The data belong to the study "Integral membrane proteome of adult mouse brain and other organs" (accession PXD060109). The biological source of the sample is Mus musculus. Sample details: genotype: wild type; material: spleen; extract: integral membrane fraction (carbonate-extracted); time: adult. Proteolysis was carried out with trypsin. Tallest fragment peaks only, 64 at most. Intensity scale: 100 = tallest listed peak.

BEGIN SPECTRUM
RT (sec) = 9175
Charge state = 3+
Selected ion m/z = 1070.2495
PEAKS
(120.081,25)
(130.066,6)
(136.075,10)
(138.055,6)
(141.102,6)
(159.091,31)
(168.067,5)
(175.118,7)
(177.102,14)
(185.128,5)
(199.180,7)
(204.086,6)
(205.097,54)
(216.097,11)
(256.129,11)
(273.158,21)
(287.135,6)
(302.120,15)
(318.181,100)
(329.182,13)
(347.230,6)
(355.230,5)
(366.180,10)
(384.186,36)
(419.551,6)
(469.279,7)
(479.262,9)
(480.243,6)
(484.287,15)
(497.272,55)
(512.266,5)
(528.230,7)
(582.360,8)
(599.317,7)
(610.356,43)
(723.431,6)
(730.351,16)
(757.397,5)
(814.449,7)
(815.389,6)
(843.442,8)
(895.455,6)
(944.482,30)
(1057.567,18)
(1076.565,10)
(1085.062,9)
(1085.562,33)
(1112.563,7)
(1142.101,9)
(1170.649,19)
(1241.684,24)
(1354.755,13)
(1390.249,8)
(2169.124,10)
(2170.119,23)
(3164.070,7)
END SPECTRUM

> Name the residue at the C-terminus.
Lysine, symbol K.

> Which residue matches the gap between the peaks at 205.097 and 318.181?
Difference 113.084, in line with leucine or isoleucine (L/I) (residue mass 113.084).

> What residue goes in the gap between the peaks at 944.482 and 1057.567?
Subtraction gives 113.085, which matches the residue mass of leucine or isoleucine (L/I) (113.084).

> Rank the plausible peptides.
GFLLPASQIIPTAEETWLALLTIMDHTVK 0.99

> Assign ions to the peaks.
318.181 b(3), 497.272 internal PASQI, 205.097 b(2), 610.356 internal PASQII, 384.186 internal PASQ, 159.091 imm. W, 944.482 y(8), 120.081 imm. F, 1241.684 y(11), 2170.119 y(19) M+1, 1170.649 y(10), 1057.567 y(9), 730.351 y(6), 484.287 y(4), 177.102 a(2), 329.182 internal SQI, 1354.755 y(12), 256.129 internal PAS, 216.097 internal SQ, 1076.565 y(19)-NH3 2+, 2169.124 y(19), 1085.062 y(19) 2+, 843.442 y(7), 528.230 internal PTAEE, 814.449 b(8), 599.317 y(5), 287.135 internal ASQ, 347.230 y(3), 185.128 internal LA